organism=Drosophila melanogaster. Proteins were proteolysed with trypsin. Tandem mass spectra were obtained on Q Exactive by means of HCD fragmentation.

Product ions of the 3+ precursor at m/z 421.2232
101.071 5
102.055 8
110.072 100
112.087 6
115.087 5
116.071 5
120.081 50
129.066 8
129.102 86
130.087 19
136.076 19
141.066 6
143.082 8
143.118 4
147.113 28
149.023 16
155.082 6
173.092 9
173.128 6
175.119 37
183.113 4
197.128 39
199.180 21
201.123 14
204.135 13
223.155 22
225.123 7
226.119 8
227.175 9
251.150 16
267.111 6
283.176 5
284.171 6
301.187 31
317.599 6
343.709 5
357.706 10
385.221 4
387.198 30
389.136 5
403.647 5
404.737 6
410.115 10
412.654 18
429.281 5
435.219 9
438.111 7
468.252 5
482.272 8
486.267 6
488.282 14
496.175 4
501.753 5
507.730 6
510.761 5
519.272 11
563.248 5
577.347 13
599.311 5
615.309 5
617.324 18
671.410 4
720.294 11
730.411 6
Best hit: (pyro)-QLDNHEIKPGK [firm, 99%]
Modifications: cyclisation to pyroglutamate on the N-terminus; Molecular formula: C55H88N16O18; Error: +1.2 ppm; Cleavages seen: 8 of 10; Neutral mass: 1260.648 Da
Annotation: 147.11: y1, 204.14: y2, 301.19: y3, 429.28: y4, 671.41: y6, 404.74: y7 2+, 519.27: y9 2+, 225.12: b2, 720.29: b6, 129.10: y1-H2O, 130.09: y1-NH3, 283.18: y3-H2O, 510.76: y9-NH3 2+, 197.13: a2, 496.18: internal DNHE, 101.07: Q immonium, 102.06: E immonium, 110.07: H immonium